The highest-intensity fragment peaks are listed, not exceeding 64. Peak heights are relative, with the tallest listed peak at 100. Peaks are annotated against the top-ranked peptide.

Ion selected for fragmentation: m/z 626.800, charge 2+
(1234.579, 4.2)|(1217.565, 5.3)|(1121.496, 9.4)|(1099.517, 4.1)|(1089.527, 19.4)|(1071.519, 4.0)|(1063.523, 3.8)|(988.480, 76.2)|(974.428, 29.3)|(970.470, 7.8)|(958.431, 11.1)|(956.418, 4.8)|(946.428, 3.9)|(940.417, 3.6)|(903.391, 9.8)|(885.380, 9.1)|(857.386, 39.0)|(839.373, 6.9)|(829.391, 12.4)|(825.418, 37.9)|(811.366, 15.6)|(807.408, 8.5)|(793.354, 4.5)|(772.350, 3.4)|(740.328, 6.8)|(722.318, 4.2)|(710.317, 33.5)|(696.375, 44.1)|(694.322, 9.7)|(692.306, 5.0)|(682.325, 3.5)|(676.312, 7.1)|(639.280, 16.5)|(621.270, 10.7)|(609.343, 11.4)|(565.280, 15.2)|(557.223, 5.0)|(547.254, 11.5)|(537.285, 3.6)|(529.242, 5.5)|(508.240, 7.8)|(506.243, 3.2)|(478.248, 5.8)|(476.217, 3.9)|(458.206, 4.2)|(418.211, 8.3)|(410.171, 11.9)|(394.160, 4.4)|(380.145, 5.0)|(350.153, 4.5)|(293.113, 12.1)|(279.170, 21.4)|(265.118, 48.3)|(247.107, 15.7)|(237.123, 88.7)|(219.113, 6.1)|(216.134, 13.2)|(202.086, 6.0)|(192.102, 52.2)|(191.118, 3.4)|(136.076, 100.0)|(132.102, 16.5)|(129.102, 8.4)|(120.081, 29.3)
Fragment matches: 132.102 [y1 +L]; 279.170 [y2 +F]; 609.343 [y5 +KMA]; 696.375 [y6 +S]; 825.418 [y7 +E]; 988.480 [y8 +Y]; 1089.527 [y9 +T]; 265.118 [b2 +YT]; 557.223 [b4 +YE]; 772.350 [b6 +SK]; 903.391 [b7 +M]; 974.428 [b8 +A]; 1121.496 [b9 +F]; 807.408 [y7-H2O]; 970.470 [y8-H2O]; 1071.519 [y9-H2O]; 247.107 [b2-H2O]; 410.171 [b3-H2O]; 885.380 [b7-H2O]; 956.418 [b8-H2O]; 237.123 [a2]; 946.428 [a8]; 191.118 [AF-CO internal]; 216.134 [SK internal]; 219.113 [AF internal]; 293.113 [YE internal]; 350.153 [MAF internal]; 380.145 [YES internal]; 394.160 [TYE internal]; 418.211 [SKMA internal]; 476.217 [ESKM internal]; 478.248 [KMAF internal]; 508.240 [YESK internal]; 120.081 [Imm-F]; 136.076 [Imm-Y]
Suggested sequence: YTYESKMAFL
P(correct): 0.99
Modified residues: none | Molecular formula: C59H85N11O17S | Calculated mass: 1251.5846 Da | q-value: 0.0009 | Protein match: Nuclear pore complex protein Nup205 (NUP205, Q92621) | Protein positions: 1551-1560 | Measured neutral mass: 1251.585 Da | Residues the ladder does not order: none

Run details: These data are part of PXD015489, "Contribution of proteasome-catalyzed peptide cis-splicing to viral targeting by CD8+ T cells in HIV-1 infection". The sample material stems from Homo sapiens. The sample: strain: CD4.221 HLA-C*03:03 transfectant; material: B cell line cells; treatment: HIV-1 NL4-3 infection; extract: HLA class I-bound peptides (W6/32 immunoprecipitation). The spectra come from peptides that were not subjected to protease digestion. The experiment used Orbitrap Fusion Lumos as its mass spectrometer.